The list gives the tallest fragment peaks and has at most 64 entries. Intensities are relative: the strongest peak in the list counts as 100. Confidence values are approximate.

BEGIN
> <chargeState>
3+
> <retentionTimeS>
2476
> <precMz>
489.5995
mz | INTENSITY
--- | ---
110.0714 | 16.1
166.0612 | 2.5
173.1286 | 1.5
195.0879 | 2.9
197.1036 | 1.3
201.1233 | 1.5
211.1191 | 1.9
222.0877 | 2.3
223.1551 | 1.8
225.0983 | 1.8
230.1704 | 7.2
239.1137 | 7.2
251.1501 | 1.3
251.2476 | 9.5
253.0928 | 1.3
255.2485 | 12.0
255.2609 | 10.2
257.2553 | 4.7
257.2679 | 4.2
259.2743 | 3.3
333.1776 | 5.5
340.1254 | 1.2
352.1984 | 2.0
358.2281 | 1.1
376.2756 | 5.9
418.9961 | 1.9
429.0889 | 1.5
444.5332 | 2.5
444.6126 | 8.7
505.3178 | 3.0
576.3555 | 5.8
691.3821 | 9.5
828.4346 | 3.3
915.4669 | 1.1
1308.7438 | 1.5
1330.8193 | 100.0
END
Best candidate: THLSLSHDAEK(tmt)
Posterior probability: 99%
Mods: a TMT 6/10/11-plex tag on K11 | Elemental formula: C60[13C]4H104N17[15N]O21 | Theoretical neutral mass: 1465.7728 Da | Matched intensity: 26% | Bond coverage: 8 of 10 | Measured neutral mass: 1465.777 Da | Order not shown by the fragments: T1-H2, S4-L5
What each peak is:
376.2756: y1
505.3178: y2
576.3555: y3
691.3821: y4
828.4346: y5
915.4669: y6
239.1137: b2
352.1984: b3
211.1191: a2
340.1254: int(SHD)
110.0714: H immonium
230.1704: tag ion

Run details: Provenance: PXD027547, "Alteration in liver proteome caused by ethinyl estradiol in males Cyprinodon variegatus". The origin of the sample is Cyprinodon variegatus. Conditions of this sample: run type: fraction series; material: liver; sex: male; TMT mix: 5 ethinyl estradiol 100 ng/L pools and 5 solvent control (DMSO) pools; time: 7 days exposure. Proteins were cut into peptides with trypsin. Source instrument: LTQ Orbitrap Elite.